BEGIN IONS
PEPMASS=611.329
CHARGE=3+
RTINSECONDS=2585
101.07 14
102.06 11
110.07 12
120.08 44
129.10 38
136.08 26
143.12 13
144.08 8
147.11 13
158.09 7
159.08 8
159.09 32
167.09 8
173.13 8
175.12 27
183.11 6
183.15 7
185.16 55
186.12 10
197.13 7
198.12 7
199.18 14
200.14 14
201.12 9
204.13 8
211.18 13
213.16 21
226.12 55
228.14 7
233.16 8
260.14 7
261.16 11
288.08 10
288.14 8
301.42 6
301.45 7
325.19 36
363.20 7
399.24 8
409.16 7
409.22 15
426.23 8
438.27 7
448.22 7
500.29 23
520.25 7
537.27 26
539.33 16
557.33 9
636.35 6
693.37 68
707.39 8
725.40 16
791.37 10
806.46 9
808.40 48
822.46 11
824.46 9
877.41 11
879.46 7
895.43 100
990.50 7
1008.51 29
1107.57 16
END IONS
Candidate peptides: {"VLWTPQVLSN[+0.9840]GVQFSR": 0.99}
Mods: deamidation on N10
Calculated monoisotopic mass: 1830.9628 Da
Matched intensity: 73%
Cleavages seen: 12 of 15
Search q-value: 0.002
Residues the ladder does not order: V1-L2, P5-Q6, F14-S15
Explained peaks: {"895.43": "y8", "693.37": "y6", "226.12": "int(PQ)", "185.16": "a2", "808.40": "y7", "120.08": "imm. F", "325.19": "int(PQV)", "159.09": "imm. W", "1008.51": "y9", "175.12": "y1", "537.27": "y4", "500.29": "b4", "213.16": "b2", "725.40": "b6", "1107.57": "y10", "409.22": "y3", "101.07": "imm. Q", "200.14": "int(QV-CO)", "877.41": "y8-H2O", "791.37": "y7-NH3", "201.12": "int(LS)", "806.46": "b7-H2O", "824.46": "b7", "173.13": "int(LS-CO)", "399.24": "b3", "707.39": "b6-H2O", "288.14": "int(WT)", "426.23": "int(TPQV)", "158.09": "y1-NH3", "228.14": "int(QV)", "260.14": "y4-H2O++", "438.27": "int(PQVL)", "198.12": "int(PQ-CO)", "448.22": "y8++", "520.25": "y4-NH3", "990.50": "y9-H2O", "183.11": "int(LS-H2O)", "636.35": "y5"}

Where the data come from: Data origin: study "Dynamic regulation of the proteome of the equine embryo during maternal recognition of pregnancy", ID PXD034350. The sample is from Equus caballus. Peptides were produced with trypsin as the protease. Fragmentation was carried out by HCD, with Q Exactive HF as the instrument.